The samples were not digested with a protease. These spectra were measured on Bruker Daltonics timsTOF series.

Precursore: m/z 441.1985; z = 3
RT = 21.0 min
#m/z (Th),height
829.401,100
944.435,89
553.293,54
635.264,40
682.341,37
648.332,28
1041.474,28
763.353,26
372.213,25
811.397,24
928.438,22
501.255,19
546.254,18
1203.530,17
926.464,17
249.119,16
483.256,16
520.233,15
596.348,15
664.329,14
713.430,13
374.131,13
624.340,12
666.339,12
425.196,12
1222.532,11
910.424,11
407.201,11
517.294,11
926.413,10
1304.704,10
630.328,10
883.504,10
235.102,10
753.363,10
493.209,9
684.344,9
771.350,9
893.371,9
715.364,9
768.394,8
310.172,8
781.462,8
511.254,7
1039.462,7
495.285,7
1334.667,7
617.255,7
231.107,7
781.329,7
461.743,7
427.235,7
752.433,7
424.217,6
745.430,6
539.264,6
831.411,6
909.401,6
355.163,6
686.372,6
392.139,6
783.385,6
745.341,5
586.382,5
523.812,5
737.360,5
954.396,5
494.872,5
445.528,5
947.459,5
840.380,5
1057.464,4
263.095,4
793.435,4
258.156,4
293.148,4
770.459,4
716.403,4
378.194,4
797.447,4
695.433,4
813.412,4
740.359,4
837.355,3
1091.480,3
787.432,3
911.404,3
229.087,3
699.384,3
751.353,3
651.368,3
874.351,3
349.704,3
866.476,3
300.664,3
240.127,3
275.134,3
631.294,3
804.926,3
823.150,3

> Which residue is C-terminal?
Tyrosine, i.e. Y.

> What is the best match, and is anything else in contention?
TEFDFEKDKY [near certain]

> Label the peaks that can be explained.
293.148 -> y2-NH3 | 310.172 -> y2 | 374.131 -> EFD-H2O internal | 392.139 -> EFD internal | 407.201 -> y3-H2O | 425.196 -> y3 | 493.209 -> b4 | 501.255 -> EKDK internal | 520.233 -> DFEK internal | 546.254 -> y8^2 | 553.293 -> y4 | 664.329 -> y5-H2O | 682.341 -> y5 | 811.397 -> y6-H2O | 829.401 -> y6 | 926.413 -> y7-H2O | 944.435 -> y7 | 1091.480 -> y8 | 1203.530 -> y9-NH3

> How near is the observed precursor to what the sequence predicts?
Calculated m/z 441.2031 implies an error of -10.4 ppm.

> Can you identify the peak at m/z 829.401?
m/z 829.401: y6, the last 6 residues (FEKDKY), charge 1+.

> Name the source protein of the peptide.
MORC family CW-type zinc finger protein 3 (MORC3, Q14149), residues 208 to 217.

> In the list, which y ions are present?
y2, y3, y4, y5, y6, y7 and y8.